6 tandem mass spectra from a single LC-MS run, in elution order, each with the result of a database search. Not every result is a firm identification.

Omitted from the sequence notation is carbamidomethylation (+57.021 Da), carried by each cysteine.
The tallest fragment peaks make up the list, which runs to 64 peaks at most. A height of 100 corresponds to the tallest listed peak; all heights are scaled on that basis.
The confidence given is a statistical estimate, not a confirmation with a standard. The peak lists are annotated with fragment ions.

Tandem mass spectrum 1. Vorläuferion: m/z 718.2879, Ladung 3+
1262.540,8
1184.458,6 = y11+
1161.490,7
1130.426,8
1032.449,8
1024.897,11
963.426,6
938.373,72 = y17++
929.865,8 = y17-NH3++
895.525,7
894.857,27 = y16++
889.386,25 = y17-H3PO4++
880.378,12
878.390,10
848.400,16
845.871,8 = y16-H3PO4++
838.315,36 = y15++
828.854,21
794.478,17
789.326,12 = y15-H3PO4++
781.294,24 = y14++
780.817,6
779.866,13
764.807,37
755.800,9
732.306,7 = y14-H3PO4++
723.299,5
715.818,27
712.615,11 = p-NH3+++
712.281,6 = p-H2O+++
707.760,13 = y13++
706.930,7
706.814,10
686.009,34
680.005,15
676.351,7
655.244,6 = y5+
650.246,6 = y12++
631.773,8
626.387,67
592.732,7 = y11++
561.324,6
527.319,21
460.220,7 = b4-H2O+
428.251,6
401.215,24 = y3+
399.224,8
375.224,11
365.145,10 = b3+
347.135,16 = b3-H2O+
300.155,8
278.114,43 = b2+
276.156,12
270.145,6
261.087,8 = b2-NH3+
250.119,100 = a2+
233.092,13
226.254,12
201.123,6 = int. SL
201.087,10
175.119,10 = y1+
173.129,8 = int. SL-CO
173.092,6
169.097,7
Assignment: NYSLNFDDGGDGKDSS[+79.9663]PER (more likely than not, 75%) / NYSLNFDDGGDGKDS[+79.9663]SPER (less likely, 25%)
Too few site-determining ions to place the modification firmly.

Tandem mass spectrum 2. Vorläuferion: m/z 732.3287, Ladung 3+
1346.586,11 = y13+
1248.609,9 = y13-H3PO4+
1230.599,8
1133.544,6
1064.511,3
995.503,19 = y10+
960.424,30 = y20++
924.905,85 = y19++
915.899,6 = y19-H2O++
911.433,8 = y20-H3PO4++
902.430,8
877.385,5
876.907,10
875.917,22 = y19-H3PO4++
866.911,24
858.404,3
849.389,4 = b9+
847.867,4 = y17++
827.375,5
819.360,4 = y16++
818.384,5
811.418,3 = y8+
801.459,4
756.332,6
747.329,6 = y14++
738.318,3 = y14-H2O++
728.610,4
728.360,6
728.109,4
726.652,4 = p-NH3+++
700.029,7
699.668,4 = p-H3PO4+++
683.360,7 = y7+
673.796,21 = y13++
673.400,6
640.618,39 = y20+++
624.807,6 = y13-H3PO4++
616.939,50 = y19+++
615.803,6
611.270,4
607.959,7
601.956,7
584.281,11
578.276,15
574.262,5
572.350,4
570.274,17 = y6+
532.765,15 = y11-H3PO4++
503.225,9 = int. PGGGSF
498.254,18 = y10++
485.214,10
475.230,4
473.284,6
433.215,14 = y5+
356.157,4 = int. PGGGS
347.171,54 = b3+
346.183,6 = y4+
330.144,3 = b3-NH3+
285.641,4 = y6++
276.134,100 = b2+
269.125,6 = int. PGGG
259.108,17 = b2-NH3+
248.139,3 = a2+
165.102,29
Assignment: FQAPGGGSFPSS[+79.9663]PSQIHSGGGR (almost certain, 98%)

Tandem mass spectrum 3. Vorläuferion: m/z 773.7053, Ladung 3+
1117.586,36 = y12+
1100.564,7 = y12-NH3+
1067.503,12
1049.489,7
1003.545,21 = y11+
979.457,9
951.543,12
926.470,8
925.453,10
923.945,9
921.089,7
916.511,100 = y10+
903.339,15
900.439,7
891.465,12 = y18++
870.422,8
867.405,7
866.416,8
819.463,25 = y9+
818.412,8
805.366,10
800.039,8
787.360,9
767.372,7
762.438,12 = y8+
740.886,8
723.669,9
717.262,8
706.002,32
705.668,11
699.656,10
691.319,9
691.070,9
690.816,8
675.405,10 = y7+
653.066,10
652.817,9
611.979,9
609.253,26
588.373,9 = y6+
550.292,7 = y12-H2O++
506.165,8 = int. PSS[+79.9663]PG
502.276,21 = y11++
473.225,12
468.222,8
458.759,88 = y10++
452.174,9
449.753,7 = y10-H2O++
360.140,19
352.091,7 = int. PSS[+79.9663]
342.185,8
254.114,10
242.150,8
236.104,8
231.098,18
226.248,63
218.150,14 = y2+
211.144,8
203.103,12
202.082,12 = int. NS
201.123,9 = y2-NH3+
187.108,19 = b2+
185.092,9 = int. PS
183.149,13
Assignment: SVPSS[+79.9663]PGPNWLNSPGSSSGLIAK (more likely than not, 70%) / SVPS[+79.9663]SPGPNWLNSPGSSSGLIAK (less likely, 15%)
Too few site-determining ions to place the modification firmly.

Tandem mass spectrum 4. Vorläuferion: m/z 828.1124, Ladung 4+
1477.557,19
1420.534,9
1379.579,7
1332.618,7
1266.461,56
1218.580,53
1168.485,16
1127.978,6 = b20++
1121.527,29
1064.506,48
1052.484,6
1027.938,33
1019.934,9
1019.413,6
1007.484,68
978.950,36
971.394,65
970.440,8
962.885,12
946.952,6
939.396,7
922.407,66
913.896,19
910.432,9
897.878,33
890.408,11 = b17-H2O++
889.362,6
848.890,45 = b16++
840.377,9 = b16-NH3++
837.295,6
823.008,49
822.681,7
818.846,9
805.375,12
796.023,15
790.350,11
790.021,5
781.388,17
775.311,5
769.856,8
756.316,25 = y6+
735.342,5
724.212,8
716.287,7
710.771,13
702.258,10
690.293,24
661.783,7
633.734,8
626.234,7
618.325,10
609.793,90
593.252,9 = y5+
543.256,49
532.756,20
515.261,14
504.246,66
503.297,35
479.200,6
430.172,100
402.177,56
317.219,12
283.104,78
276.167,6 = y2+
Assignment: GM[+15.9949]GTNLFDKPSHPNSPTVY[+79.9663]DWLYSDDTR (about even, 40%) / GM[+15.9949]GTNLFDKPSHPNS[+79.9663]PTVYDWLYSDDTR (less likely, 5%) / GM[+15.9949]GTNLFDKPSHPNSPT[+79.9663]VYDWLYSDDTR (less likely, 5%) / another sequence or form (about even, 50%)
Too few site-determining ions to place the modification firmly.

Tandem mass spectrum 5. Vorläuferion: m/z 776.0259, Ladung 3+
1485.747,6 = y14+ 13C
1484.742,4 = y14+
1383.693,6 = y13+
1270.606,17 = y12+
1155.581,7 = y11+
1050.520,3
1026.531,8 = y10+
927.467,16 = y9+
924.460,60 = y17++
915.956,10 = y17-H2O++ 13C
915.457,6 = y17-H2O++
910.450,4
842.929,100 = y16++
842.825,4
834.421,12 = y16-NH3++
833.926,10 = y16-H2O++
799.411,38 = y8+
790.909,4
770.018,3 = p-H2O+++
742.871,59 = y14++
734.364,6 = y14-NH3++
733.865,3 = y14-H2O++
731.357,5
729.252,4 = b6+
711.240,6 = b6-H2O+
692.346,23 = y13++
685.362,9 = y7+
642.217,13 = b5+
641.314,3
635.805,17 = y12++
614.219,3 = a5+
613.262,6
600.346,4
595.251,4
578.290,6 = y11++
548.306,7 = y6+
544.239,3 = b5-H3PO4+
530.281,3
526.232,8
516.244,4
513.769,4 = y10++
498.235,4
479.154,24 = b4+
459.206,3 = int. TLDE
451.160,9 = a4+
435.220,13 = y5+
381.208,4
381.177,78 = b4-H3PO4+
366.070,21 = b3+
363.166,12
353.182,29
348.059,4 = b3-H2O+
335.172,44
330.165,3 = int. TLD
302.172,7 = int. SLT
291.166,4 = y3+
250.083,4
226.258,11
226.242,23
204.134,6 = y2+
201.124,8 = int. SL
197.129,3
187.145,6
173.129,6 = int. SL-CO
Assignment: [-17.0265]-QS[+79.9663]SLYSLTLDEVQNHLGSSGK (more likely than not, 65%) / [-17.0265]-QSS[+79.9663]LYSLTLDEVQNHLGSSGK (less likely, 30%)
Too few site-determining ions to place the modification firmly.

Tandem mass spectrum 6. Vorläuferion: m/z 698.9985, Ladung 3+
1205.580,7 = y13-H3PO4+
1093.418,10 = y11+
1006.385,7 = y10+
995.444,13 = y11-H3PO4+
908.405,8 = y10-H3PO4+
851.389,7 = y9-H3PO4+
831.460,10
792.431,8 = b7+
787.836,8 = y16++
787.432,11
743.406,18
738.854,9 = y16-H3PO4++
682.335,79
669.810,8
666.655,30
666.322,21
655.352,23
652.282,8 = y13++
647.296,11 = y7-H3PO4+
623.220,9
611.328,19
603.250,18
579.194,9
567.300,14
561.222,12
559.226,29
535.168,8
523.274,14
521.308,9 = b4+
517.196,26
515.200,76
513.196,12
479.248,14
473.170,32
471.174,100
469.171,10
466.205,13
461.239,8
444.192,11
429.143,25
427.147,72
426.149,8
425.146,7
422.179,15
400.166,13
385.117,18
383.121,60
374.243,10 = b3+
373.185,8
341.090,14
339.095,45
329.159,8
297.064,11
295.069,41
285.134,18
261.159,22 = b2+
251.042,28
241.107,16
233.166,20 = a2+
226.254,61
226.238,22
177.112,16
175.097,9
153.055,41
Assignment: LFLFPSSPISGGFGSEGS[+79.9663]TK (less likely, 35%) / LFLFPSSPISGGFGS[+79.9663]EGSTK (less likely, 30%) / LFLFPSSPISGGFGSEGST[+79.9663]K (less likely, 20%)
Too few site-determining ions to place the modification firmly.

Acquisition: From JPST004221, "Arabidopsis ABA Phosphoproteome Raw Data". The sample originates from Arabidopsis thaliana. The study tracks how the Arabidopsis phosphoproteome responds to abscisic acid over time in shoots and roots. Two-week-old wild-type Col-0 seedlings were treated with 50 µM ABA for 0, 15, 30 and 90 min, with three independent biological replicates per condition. Conditions of this sample: strain: Col-0; genotype: wild type; material: shoot; treatment: abscisic acid (ABA); dose: 50 µM; time: 90 min; extract: phosphopeptide enrichment (HAMMOC). The protease here was trypsin. Which instrument and fragmentation? Q Exactive and HCD.